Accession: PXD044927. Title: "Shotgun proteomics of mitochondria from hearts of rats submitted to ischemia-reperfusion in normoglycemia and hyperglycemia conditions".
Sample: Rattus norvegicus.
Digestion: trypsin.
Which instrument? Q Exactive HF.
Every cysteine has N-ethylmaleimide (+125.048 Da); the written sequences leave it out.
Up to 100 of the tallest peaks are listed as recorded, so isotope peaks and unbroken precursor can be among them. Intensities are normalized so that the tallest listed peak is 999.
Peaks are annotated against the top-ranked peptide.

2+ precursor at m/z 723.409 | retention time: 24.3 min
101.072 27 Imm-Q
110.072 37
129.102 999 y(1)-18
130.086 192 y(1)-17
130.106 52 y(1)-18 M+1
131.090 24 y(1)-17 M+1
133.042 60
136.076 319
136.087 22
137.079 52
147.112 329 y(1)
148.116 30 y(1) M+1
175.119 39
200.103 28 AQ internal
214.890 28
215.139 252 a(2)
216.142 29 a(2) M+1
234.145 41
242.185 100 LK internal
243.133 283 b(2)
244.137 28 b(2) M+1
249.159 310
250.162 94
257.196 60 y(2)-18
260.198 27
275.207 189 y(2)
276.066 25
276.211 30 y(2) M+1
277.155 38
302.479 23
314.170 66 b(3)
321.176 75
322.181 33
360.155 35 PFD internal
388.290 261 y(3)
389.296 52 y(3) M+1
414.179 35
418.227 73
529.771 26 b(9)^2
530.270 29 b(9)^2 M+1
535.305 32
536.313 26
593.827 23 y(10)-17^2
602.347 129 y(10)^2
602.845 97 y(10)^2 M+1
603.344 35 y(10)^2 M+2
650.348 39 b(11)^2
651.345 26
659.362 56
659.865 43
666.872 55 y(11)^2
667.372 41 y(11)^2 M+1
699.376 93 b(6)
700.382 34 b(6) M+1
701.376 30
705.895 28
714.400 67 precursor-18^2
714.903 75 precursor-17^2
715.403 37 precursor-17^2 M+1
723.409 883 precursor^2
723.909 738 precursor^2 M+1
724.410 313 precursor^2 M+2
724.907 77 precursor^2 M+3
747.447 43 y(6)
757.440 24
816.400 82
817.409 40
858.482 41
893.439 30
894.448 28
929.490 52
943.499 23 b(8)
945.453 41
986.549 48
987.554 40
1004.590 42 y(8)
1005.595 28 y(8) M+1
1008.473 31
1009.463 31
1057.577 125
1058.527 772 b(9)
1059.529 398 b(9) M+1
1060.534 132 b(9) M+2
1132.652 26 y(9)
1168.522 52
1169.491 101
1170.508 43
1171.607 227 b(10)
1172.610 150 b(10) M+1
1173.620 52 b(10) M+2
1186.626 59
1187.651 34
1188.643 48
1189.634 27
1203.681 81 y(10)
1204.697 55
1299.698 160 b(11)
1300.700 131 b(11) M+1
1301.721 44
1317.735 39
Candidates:
1) LEAQTRPFDLKK - 99%
Modified residues: none
Formula: C65H108N18O19
Explained intensity: 75%
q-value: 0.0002
Taxon: Rattus norvegicus
Neutral mass: 1444.803 Da
Residues the ladder does not order: T5-R6, P7-F8